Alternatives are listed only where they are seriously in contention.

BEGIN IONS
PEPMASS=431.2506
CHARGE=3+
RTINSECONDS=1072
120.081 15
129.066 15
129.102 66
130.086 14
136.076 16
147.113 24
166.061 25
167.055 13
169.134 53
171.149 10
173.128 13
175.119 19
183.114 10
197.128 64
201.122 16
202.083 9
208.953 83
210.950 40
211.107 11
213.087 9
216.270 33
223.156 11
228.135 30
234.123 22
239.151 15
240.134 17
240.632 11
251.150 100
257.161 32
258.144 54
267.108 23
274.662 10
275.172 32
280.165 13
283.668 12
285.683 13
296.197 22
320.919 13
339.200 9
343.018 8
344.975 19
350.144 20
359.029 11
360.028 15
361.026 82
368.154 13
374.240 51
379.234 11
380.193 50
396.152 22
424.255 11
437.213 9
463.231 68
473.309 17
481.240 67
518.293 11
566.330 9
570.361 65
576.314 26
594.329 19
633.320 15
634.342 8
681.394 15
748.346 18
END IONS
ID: IHETIQPVVQK [near certain, 99%]
Elemental formula: C58H98N16O17
Theoretical neutral mass: 1290.7296 Da
Bond coverage: 9 of 10
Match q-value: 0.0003
Cleavage: one end was not made by the enzyme
Order taken from the database: I1-H2
Peaks accounted for: y1-H2O (129.102), y1-NH3 (130.086), y1 (147.113), a2 (223.156), b2 (251.150), y2-H2O (257.161), y2-NH3 (258.144), y2 (275.172), y5^2 (285.683), int. PVV (296.197), int. IQP (339.200), int. HET-H2O (350.144), int. HET (368.154), y3 (374.240), b3 (380.193), int. QPVV (424.255), b4-H2O (463.231), y4 (473.309), b4 (481.240), a5 (566.330), y5 (570.361), b5-H2O (576.314), b5 (594.329), y6-NH3 (681.394)

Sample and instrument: Experimental condition: organism: Alternaria alternata; material: resting conidia. Proteolytic enzyme: trypsin. The instrument was Q Exactive.